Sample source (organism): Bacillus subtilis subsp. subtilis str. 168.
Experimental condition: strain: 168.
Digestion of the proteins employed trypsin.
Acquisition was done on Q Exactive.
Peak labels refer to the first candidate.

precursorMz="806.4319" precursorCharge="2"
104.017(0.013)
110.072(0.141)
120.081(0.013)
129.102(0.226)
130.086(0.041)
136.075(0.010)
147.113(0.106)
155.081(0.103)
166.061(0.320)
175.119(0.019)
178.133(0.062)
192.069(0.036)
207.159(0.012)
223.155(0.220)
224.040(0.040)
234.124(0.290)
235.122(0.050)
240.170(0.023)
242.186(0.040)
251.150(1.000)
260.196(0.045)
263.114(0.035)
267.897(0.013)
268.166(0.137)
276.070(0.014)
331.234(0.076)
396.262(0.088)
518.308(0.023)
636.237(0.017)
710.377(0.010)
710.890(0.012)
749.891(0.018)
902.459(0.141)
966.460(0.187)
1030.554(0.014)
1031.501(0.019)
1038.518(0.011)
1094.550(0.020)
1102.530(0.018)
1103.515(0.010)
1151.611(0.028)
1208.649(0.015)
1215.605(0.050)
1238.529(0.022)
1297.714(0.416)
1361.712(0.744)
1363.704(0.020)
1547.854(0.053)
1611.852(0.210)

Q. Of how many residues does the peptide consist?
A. 14 residues long.

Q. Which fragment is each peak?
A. 147.113 y(1) | 260.196 y(2) | 331.234 y(3) | 966.460 y(8) | 1094.550 y(9) | 1361.712 y(12) | 749.891 y(13)(2+) | 251.150 b(2) | 518.308 b(5) | 129.102 y(1)-H2O | 130.086 y(1)-NH3 | 242.186 y(2)-H2O | 902.459 y(8)-CH4SO | 1030.554 y(9)-CH4SO | 1297.714 y(12)-CH4SO | 223.155 a(2) | 1611.852 precursor | 155.081 int(PG) | 268.166 int(PGL) | 396.262 int(PGLK) | 636.237 int(PEM[+15.9949]FD) | 110.072 imm(H) | 120.081 imm(F)

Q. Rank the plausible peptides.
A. LHPGLKPEM[+15.9949]FDALK
Conf.: 99%

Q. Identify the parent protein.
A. L-asparaginase 1 (ansA, P26900), residues 210 to 223.

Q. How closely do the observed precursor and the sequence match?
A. Theory gives m/z 806.4318; the error is then +0.1 ppm.